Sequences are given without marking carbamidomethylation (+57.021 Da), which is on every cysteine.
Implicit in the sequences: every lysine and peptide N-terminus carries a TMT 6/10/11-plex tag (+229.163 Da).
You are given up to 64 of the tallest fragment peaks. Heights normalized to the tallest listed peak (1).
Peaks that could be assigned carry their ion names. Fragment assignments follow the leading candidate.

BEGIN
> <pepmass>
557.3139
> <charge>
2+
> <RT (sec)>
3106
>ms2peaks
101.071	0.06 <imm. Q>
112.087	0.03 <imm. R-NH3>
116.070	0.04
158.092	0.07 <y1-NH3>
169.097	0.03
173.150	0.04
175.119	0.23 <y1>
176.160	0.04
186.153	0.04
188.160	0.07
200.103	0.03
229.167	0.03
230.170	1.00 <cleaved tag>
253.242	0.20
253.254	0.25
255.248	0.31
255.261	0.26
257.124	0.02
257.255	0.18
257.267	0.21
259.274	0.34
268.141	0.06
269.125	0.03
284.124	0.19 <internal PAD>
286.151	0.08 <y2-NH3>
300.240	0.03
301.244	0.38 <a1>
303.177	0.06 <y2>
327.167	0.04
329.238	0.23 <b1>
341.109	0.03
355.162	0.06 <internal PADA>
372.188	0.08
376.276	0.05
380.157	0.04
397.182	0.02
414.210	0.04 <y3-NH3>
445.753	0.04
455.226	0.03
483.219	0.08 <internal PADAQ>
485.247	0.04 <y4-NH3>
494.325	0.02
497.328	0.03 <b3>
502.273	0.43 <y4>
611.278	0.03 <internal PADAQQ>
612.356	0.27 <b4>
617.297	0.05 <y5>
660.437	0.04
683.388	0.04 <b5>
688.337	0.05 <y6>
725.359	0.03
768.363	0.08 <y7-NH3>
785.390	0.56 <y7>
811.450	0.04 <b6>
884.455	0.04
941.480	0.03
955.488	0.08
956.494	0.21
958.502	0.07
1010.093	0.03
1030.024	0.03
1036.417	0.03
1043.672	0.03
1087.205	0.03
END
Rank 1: VPADAQQR
Est. probability: 0.99
Matched intensity: 56%; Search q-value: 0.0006; Protein: Alpha-N-acetylglucosaminidase (MGAL_10B049483, A0A8B6CVJ3); Taxon: Mytilus galloprovincialis; Neutral mass: 1112.613 Da

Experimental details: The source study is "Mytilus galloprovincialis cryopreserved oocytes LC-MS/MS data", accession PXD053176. Sample organism: Mytilus galloprovincialis. Recorded for this sample: material: oocytes; multiplexed conditions: seawater control, DMSO 1.5 M, ethylene glycol 1.5 M, each cryoprotectant with flash freezing or monitored slow freezing; fraction: 2. Digest: trypsin. Analysis was carried out on LTQ Orbitrap Elite.